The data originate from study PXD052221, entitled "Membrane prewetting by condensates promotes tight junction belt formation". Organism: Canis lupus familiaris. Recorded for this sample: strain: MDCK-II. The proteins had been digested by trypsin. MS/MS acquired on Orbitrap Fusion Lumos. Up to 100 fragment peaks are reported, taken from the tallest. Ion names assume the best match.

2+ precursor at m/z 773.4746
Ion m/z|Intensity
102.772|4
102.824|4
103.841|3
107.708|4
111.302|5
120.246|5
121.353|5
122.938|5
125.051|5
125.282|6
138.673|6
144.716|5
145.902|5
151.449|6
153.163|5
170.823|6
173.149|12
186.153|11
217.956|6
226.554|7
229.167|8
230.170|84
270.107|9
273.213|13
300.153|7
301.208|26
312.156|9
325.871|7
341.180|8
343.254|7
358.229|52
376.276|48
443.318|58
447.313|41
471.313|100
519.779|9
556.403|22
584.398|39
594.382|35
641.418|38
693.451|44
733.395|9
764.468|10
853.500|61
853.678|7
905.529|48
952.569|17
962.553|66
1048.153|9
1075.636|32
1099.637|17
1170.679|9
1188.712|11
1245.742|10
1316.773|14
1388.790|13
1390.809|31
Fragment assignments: y1 = 376.276, y2 = 447.313, y3 = 594.382, y4 = 693.451, y6 = 905.529, y7 = 962.553, y8 = 1075.636, y9 = 1188.712, y10 = 1245.742, b1 = 301.208, b2 = 358.229, b3 = 471.313, b4 = 584.398, b5 = 641.418, b7 = 853.500, b8 = 952.569, b9 = 1099.637, b10 = 1170.679, a1 = 273.213, a3 = 443.318, a4 = 556.403, prec-H2O²⁺ = 764.468, int(GPD) = 270.107, int(PDV) = 312.156, whole tag = 230.170
Ranking:
1) [TMT6plex]-AGLIGPDVFAK[TMT6plex], 99%
Formula: C67[13C]8H122N14[15N]2O18 | Mass error: +0.9 ppm | Cleavages seen: 9 of 10 | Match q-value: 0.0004 | Precursor neutral mass: 1544.935 Da | Order not shown by the fragments: P6-D7